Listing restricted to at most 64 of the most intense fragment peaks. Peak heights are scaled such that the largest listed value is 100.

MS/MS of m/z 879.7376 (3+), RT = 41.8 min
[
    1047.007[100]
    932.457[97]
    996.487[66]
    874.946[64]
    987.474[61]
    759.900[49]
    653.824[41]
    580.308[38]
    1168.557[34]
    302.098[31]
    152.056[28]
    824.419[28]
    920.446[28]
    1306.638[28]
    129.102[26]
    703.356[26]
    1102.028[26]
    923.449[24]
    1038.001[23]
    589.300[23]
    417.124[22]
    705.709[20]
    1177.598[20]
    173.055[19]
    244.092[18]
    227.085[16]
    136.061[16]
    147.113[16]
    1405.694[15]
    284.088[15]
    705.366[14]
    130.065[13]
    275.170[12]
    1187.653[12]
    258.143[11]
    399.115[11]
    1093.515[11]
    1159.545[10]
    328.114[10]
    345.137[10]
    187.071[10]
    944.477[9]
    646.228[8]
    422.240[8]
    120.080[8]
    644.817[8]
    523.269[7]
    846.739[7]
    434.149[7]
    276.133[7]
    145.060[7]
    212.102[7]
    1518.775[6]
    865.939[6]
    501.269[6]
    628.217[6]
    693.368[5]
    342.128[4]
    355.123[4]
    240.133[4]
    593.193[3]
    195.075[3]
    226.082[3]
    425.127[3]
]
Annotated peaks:
y1+	147.113
y2+	275.170
y3+	422.240
y5+	580.308
y9+	920.446
y11+	1177.598
y11++	589.300
y12+	1306.638
y12++	653.824
y13+	1405.694
y13++	703.356
y14++	759.900
y15++	824.419
y16++	874.946
y17++	932.457
y18++	996.487
y19++	1047.007
y21++	1168.557
b2+	173.055
b3+	302.098
b4+	417.124
b6+	646.228
y1-H2O+	129.102
y2-NH3+	258.143
y12-H2O++	644.817
y16-H2O++	865.939
y17-H2O++	923.449
y18-H2O++	987.474
y19-H2O++	1038.001
y20-H2O++	1102.028
y21-H2O++	1159.545
b3-H2O+	284.088
b4-H2O+	399.115
b6-H2O+	628.217
a2+	145.060
internal GE	187.071
internal DQ	244.092
internal FQ	276.133
internal DQT	345.137
imm F	120.080
Possible identities: {"DGEDQTQDTELVETRPAGDGTFQK": "99%"}
Elemental formula: C108H169N31O46
Error: +2.7 ppm
Bonds covered: 17 of 23
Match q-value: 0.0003
Order not shown by the fragments: D1-G2, T14-R15, P16-D19, G20-T21

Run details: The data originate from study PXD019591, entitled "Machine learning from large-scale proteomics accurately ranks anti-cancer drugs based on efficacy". Species sampled: Homo sapiens. Protease for the digest: trypsin. MS used: Q Exactive Plus.